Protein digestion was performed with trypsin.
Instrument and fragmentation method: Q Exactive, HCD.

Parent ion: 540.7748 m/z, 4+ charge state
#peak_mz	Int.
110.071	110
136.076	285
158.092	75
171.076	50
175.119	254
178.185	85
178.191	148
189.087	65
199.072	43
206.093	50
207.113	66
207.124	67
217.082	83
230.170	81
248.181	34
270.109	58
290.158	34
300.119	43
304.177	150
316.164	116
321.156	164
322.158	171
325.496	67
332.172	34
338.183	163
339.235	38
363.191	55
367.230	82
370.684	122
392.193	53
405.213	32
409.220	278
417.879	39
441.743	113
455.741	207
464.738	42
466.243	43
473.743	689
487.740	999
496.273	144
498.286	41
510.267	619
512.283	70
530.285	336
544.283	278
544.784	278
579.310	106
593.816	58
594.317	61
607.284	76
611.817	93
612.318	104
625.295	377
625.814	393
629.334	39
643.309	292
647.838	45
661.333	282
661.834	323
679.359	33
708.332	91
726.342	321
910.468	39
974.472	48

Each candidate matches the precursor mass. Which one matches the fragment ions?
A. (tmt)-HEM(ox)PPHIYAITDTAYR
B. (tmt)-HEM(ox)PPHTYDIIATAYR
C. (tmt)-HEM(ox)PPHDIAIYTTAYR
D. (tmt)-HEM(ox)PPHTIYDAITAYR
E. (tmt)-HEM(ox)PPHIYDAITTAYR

Candidate A. Totals of matched b and y ions: 21 for A, 13 for B, 13 for C, 14 for D and 18 for E.

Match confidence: confident
Matched peaks:
  110.071 immonium H
  136.076 immonium Y
  158.092 y1-NH3
  175.119 y1
  189.087 int TD-CO
  199.072 int TD-H2O
  217.082 int TD
  230.170 cleaved tag
  321.156 y2-NH3
  322.158 b3^2
  325.496 b6^3
  332.172 int PPH
  338.183 y2
  339.235 a1
  363.191 b7^3
  367.230 b1
  370.684 b4^2
  392.193 y3-NH3
  409.220 y3
  455.741 y8^2
  487.740 b6^2
  496.273 b2
  510.267 y4
  544.283 b7^2
  544.784 b7^2 M+1
  579.310 b3-CH4SO
  593.816 y10^2
  594.317 y10^2 M+1
  607.284 y5-H2O
  625.295 y5
  625.814 b8^2
  643.309 b3
  661.333 b9^2
  661.834 b9^2 M+1
  679.359 int PPHIYA
  708.332 y6-H2O
  726.342 y6
  910.468 y8
  974.472 b6